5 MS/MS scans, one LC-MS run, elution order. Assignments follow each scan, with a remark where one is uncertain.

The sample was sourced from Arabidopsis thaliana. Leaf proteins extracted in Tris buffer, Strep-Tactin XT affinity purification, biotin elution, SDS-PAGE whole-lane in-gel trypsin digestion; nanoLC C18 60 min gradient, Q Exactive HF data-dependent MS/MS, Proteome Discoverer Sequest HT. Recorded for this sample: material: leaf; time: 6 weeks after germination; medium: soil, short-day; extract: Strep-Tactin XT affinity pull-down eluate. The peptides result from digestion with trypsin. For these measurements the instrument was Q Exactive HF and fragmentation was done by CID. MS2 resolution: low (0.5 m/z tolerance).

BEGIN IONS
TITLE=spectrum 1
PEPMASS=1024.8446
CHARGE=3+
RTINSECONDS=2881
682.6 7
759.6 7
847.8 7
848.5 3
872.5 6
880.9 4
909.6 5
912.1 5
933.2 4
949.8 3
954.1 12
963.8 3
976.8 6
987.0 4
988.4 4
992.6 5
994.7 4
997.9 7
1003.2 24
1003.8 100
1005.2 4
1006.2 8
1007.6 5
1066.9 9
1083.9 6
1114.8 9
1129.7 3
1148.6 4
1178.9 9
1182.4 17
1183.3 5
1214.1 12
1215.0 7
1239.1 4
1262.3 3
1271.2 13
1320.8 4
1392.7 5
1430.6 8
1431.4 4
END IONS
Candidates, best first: {"IVGYVLAKM[+15.9949]EEESN[+0.9840]EC[+57.0215]HGHITSLAVLR": "75%", "something unlisted": "25%"}
Peak labels: {"759.6": "y7", "1066.9": "y10", "682.6": "y12²⁺", "1178.9": "y20²⁺", "1271.2": "y22²⁺", "1320.8": "y23²⁺", "1430.6": "y25²⁺", "1003.8": "b17²⁺"}

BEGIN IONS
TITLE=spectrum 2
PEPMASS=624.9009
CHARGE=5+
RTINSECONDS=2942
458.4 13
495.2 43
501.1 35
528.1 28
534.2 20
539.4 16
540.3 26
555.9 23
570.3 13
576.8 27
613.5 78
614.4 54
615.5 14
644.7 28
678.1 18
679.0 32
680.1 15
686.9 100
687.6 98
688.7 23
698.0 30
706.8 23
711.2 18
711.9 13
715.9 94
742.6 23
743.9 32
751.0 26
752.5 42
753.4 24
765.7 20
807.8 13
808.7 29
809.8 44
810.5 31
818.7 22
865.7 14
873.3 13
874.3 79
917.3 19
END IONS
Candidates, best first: {"FLAVEKHYADISEDQFDFHSYC[+57.0215]LRK with an M+2 precursor": "80%", "FLAVEKHYADISEDQ[+0.9840]FDFHSYC[+57.0215]LRK with an M+1 precursor": "10%"}
The extra dalton could be deamidation or an isotope peak.
Peak labels under the best match: {"555.9": "y8²⁺", "613.5": "y9²⁺", "686.9": "y10²⁺", "751.0": "y11²⁺", "808.7": "y12²⁺", "711.2": "y17³⁺", "752.5": "b13²⁺", "809.8": "b14²⁺", "874.3": "b15²⁺"}

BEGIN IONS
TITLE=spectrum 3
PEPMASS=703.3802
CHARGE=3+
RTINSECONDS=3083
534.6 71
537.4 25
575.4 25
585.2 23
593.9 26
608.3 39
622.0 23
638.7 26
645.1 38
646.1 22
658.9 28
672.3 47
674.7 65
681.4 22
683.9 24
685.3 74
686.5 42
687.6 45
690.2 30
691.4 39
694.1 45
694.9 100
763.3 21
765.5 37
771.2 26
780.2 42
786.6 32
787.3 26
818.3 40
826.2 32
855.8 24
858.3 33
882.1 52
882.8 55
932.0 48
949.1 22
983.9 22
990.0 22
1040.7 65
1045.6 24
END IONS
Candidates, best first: {"SSAVKRIPLDFLQDENFK with an M+1 precursor": "50%", "something unlisted": "50%"}
Peak labels: {"537.4": "y4", "780.2": "y6", "1040.7": "y8", "818.3": "y13²⁺", "882.1": "y14²⁺", "645.1": "y16³⁺", "534.6": "b10²⁺", "608.3": "b11²⁺", "763.3": "y6-NH3"}

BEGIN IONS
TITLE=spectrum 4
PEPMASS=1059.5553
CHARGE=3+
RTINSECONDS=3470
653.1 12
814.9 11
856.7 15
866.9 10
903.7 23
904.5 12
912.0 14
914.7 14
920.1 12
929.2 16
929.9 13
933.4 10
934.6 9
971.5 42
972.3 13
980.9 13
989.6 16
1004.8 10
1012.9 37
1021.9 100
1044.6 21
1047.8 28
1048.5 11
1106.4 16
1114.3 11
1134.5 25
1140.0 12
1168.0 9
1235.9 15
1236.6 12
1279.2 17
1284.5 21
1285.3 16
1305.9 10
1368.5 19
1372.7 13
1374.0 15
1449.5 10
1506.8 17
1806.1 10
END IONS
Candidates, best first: {"RGQYDVALC[+57.0215]KIDEAIAHTPTVIDLYSVK with an M+1 precursor": "85%", "something unlisted": "15%"}
Peak labels: {"1134.5": "y10", "1235.9": "y11", "1372.7": "y12", "814.9": "y15²⁺", "1279.2": "y23²⁺", "903.7": "b8", "653.1": "b11²⁺", "866.9": "b15²⁺", "971.5": "b17²⁺", "1021.9": "b18²⁺", "1284.5": "b23²⁺", "856.7": "b23³⁺", "1012.9": "b18-H2O²⁺ or b18-NH3²⁺", "904.5": "b8 isotope"}

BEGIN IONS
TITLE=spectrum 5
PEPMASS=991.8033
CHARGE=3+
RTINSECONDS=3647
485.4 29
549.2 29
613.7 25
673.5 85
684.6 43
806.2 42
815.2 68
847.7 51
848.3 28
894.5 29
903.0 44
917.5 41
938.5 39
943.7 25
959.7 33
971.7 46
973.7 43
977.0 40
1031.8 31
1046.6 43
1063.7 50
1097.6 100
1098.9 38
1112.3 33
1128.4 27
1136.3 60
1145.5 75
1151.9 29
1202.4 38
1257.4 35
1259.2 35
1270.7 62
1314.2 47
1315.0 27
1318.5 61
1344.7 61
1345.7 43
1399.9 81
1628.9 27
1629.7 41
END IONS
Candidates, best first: {"DALRLPSFMGQQPFDTASYYAQFYR with an M+1 precursor": "60%", "DALRLPSFMGQQ[+0.9840]PFDTASYYAQFYR": "10%", "DALRLPSFMGQ[+0.9840]QPFDTASYYAQFYR": "5%", "something unlisted": "25%"}
Peak labels under the best match: {"485.4": "y3", "613.7": "y4", "684.6": "y5", "847.7": "y6", "1097.6": "y8", "549.2": "y8²⁺", "1628.9": "y13", "815.2": "y13²⁺", "971.7": "y16²⁺", "1259.2": "y21²⁺", "1031.8": "b9", "1344.7": "b12", "903.0": "b16²⁺", "938.5": "b17²⁺", "1063.7": "b19²⁺", "1145.5": "b20²⁺", "1318.5": "b23²⁺", "1399.9": "b24²⁺", "1345.7": "b12 isotope"}